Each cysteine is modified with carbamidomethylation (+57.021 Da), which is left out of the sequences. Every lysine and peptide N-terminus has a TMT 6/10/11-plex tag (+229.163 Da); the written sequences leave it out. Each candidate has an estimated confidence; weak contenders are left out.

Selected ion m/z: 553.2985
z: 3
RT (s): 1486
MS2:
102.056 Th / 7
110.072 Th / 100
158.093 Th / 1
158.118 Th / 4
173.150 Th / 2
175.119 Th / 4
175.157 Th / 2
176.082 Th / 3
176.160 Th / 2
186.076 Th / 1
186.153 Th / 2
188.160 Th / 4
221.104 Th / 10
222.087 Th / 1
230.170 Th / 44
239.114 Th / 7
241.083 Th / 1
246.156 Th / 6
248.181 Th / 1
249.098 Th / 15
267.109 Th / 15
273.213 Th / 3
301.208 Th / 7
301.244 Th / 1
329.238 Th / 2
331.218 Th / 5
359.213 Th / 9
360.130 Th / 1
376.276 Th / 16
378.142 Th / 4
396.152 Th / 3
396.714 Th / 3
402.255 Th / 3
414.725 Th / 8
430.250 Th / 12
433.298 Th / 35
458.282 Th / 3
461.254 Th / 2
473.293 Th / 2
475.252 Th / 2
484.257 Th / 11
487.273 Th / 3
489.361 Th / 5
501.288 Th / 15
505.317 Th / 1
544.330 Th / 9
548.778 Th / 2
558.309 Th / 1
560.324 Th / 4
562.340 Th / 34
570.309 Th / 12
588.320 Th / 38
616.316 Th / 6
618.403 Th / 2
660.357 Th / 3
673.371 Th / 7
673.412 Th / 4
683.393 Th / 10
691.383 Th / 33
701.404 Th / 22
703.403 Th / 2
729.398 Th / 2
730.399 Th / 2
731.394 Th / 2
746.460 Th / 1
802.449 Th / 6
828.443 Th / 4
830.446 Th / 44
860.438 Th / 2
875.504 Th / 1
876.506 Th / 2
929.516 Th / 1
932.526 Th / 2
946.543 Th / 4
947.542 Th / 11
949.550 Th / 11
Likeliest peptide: AEASLEHEEGK - confident
Matched intensity: 80% | Bonds covered: 10 of 10
Fragment ions:
* 376.28 = y1
* 433.30 = y2
* 562.34 = y3
* 691.38 = y4
* 828.44 = y5
* 414.73 = y5^2+
* 301.21 = b1
* 430.25 = b2
* 501.29 = b3
* 588.32 = b4
* 701.40 = b5
* 830.45 = b6
* 484.26 = b7^2+
* 548.78 = b8^2+
* 544.33 = y3-18
* 673.37 = y4-18
* 570.31 = b4-18
* 683.39 = b5-18
* 475.25 = b7-18^2+
* 273.21 = a1
* 402.26 = a2
* 473.29 = a3
* 560.32 = a4
* 673.41 = a5
* 802.45 = a6
* 239.11 = EH-28 internal
* 249.10 = EH-18 internal
* 267.11 = EH internal
* 378.14 = EHE-18 internal
* 396.15 = EHE internal
* 102.06 = Imm-E
* 110.07 = Imm-H
* 230.17 = tag ion

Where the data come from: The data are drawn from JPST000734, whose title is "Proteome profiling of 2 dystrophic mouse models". Derived from Mus musculus. Enzymatic digestion was performed using trypsin. Fragmentation by HCD; spectra measured on Q Exactive.